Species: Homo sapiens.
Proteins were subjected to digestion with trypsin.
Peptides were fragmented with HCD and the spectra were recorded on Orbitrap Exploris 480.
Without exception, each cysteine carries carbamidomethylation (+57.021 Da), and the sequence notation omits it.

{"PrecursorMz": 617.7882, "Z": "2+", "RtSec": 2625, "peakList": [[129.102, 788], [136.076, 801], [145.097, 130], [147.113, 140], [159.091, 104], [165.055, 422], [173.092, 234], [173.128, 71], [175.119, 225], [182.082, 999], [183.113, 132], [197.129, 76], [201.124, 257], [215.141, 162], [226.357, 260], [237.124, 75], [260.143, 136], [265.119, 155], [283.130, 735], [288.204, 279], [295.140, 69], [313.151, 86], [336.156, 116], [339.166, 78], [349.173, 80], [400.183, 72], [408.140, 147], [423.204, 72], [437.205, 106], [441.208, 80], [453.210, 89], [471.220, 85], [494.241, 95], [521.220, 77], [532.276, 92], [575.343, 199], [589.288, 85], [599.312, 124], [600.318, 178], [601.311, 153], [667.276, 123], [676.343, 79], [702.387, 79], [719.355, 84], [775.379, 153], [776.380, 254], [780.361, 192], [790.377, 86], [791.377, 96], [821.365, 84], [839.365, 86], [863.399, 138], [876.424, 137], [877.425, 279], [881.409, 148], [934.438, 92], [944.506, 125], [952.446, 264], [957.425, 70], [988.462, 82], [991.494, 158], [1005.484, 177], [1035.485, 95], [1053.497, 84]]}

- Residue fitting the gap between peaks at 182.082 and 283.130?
  The gap equals 101.048 and corresponds to threonine (T), which has a residue mass of 101.048.

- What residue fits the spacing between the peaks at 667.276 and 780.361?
  A residue mass of 113.084, that of leucine or isoleucine (L/I), matches the observed gap of 113.085.

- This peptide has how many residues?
  Residues: 10.

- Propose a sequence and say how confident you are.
  MKYDEITATY, probability 0.99

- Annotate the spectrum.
  136.076 = imm. Y | 182.082 = y1+ | 260.143 = b2+ | 265.119 = y2-H2O+ | 283.130 = y2+ | 336.156 = y3-H2O+ | 408.140 = YDE internal | 423.204 = b3+ | 437.205 = y4-H2O+ | 441.208 = b7++ | 667.276 = b5+ | 780.361 = b6+ | 863.399 = b7-H2O+ | 881.409 = b7+ | 934.438 = b8-H2O+ | 952.446 = b8+ | 957.425 = y8-H2O+ | 1035.485 = b9-H2O+ | 1053.497 = b9+

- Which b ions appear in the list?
  b2, b3, b5, b6, b7, b8 and b9.